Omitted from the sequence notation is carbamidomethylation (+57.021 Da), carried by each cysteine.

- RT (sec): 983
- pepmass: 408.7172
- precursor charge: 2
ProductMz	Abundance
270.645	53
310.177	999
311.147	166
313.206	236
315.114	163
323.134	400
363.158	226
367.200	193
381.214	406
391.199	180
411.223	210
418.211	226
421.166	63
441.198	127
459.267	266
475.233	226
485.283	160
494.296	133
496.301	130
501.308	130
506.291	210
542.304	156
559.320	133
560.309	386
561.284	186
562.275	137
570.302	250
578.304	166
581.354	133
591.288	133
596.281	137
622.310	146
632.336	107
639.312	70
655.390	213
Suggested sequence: (-17.03)-QPNLAYK
Match probability: 0.95
PTMs: cyclisation to pyroglutamate on the N-terminus
Chemical formula: C38H57N9O11
Calculated monoisotopic mass: 815.4178 Da
Explained intensity: 30%
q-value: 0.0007
Protein: NADH-ubiquinone oxidoreductase subunit (CCNA_03718, A0A0H3CCA7)
Residues: 35-41
Taxon: Caulobacter vibrioides
Neutral mass: 815.420 Da
Matched peaks: y2 310.177, y3 381.214, b3 323.134, b4-H2O 418.211, y4 494.296

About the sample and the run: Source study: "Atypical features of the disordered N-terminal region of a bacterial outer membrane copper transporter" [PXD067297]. Sample from Caulobacter vibrioides NA1000. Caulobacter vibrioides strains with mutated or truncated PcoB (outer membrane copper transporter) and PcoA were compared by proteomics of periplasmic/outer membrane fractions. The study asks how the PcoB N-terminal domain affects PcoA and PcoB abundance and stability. Recorded for this sample: strain: NA1000; medium: PYE. Digestion was done with trypsin. Data were collected on timsTOF Pro.